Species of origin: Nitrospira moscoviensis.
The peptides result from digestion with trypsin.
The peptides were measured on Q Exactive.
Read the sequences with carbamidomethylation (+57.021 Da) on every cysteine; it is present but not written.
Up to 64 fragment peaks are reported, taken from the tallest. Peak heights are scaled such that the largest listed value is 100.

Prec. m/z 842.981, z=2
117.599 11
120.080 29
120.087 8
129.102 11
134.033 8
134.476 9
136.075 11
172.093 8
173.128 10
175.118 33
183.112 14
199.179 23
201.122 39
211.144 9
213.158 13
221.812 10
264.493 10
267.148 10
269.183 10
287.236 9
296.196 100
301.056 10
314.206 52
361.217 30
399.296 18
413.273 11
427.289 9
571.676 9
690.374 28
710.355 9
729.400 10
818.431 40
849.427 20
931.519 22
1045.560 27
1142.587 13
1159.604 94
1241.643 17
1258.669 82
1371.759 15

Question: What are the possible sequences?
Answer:
  LSLIVNNLQSLESVR (prob. 0.99)

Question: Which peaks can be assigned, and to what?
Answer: a2 = 173.128, y1 = 175.118, b2-18 = 183.112, b2 = 201.122, int(IV) = 213.158, b3-18 = 296.196, b3 = 314.206, y3 = 361.217, a4 = 399.296, int(SLIV) = 413.273, b4 = 427.289, y6 = 690.374, y7 = 818.431, y8 = 931.519, y9 = 1045.560, y10 = 1159.604, y11-17 = 1241.643, y11 = 1258.669, y12 = 1371.759

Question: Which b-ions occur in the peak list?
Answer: b2, b3 and b4.

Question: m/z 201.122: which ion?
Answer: The peak at m/z 201.122 is b2: the first 2 residues (LS), charge 1+.

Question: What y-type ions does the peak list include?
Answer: y1, y3, y6, y7, y8, y9, y10, y11 and y12.